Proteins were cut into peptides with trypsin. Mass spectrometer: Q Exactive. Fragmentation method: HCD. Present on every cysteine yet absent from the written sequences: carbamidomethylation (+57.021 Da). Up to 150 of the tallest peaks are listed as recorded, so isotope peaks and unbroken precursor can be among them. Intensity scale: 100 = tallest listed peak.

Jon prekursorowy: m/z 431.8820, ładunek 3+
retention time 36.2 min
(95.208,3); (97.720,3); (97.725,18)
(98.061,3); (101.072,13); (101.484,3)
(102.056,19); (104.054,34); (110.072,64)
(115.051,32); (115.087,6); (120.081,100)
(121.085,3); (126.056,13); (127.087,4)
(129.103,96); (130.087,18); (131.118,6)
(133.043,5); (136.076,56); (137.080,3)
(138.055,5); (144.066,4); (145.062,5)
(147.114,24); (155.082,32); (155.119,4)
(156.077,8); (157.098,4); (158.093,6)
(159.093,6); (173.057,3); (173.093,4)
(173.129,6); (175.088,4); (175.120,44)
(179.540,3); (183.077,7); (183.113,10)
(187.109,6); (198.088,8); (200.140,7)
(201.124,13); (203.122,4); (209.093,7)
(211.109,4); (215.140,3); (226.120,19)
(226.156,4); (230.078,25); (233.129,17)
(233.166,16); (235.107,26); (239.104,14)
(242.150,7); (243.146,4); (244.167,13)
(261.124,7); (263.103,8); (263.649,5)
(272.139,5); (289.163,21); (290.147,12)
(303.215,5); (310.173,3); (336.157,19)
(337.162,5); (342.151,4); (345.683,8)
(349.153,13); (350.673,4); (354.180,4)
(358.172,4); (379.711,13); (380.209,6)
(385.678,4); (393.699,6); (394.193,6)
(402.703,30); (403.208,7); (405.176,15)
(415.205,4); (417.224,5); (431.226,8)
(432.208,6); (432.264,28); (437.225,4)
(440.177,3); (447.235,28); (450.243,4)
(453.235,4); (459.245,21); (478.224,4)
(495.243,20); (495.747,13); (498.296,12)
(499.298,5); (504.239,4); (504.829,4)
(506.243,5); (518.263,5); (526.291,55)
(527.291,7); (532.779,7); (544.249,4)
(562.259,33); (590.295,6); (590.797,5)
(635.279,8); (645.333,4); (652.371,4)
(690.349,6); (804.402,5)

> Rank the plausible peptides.
GGDFINKDGTGGR (very strong, 99%)

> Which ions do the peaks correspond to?
120.08,F immonium
175.12,y1
562.26,y6
115.05,b2
402.70,y8++
447.24,y5
230.08,b3
289.16,y3
459.25,y9++
345.68,y7++
532.78,y10++
403.21,y8++ isotope
590.30,y11++
393.70,y8-H2O++
394.19,y8-NH3++
158.09,y1-NH3
690.35,y7
804.40,y8
272.14,y3-NH3
590.80,y11++ isotope
450.24,y9-H2O++
358.17,b7-NH3++
544.25,y6-H2O
121.09,F immonium isotope

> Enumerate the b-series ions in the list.
b2 and b3.